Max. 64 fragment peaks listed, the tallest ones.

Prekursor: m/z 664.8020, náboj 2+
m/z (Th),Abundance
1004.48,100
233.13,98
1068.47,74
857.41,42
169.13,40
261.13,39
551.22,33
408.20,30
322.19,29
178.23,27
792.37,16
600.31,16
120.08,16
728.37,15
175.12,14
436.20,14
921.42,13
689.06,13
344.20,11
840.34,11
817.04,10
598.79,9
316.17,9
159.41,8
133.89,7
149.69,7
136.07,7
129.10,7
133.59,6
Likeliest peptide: M[Oxidation]LFEQIDNM[Oxidation]R
Chance of being right: 99%
Close rivals: nothing close
Molecular formula: C55H89N15O19S2; Monoisotopic mass: 1327.5901 Da; Cleavages seen: 6 of 9; Protein's organism: Trichoplusia ni; Measured neutral mass: 1327.589 Da
Assigned peaks:
m/z 1004.48: y8-CH4SO
m/z 233.13: a2
m/z 1068.47: y8
m/z 857.41: y7-CH4SO
m/z 261.13: b2
m/z 551.22: y4
m/z 408.20: b3
m/z 792.37: y6
m/z 600.31: y5-CH4SO
m/z 120.08: imm. F
m/z 728.37: y6-CH4SO
m/z 175.12: y1
m/z 436.20: y3
m/z 921.42: y7
m/z 344.20: b3-CH4SO

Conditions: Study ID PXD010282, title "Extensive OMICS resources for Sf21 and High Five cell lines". Organisms in this study: Spodoptera frugiperda and Trichoplusia ni. The sample: strain: High Five; material: cells; extract: tryptic peptides, high pH reversed-phase prefractionated; method: MaxQuant Andromeda peak list, HCD FTMS. Protease: trypsin. The software merged each recognised isotope cluster into one peak at charge 1.